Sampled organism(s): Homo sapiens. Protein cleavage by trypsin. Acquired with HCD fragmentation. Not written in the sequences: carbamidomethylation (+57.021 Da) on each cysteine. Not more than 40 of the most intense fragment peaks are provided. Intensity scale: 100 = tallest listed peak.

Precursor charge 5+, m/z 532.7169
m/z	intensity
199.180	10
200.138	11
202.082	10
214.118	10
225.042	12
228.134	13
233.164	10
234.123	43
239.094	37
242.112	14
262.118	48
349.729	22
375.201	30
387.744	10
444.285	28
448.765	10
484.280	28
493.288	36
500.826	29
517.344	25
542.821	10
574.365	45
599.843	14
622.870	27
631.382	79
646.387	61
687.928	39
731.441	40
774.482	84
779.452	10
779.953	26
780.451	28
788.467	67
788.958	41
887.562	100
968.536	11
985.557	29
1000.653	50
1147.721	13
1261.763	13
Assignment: KKIENLTSAVNSLNFIIKELTKR (prob. 0.99)
Elemental formula: C119H207N33O35
Precursor error: +1.8 ppm
Backbone bonds with an ion: 11 of 22
Source protein: Multimerin-1 (MMRN1, Q13201)
Location: 676-698
Taxon: Homo sapiens
Observed mass: 2658.548 Da
Order not fixed by the main ion series: K1-A9, L20-R23
Fragment matches: {"200.138": "internal NL-CO", "202.082": "internal NS", "214.118": "internal VN", "228.134": "internal NL", "234.123": "internal NF-CO", "262.118": "internal NF", "375.201": "internal LNF", "387.744": "y6²⁺", "444.285": "y7²⁺", "448.765": "b8-H2O²⁺", "484.280": "b9-H2O²⁺", "493.288": "b9²⁺", "500.826": "y8²⁺", "517.344": "y4", "542.821": "b10²⁺", "574.365": "y9²⁺", "599.843": "b11²⁺", "622.870": "y10-NH3²⁺", "631.382": "y10²⁺", "646.387": "y5", "687.928": "y11²⁺", "731.441": "y12²⁺", "774.482": "y6", "779.452": "y13-H2O²⁺", "779.953": "y13-NH3²⁺", "780.451": "y13-NH3²⁺ iso1", "788.467": "y13²⁺", "887.562": "y7", "968.536": "b9-NH3", "985.557": "b9", "1000.653": "y8", "1147.721": "y9", "1261.763": "y10"}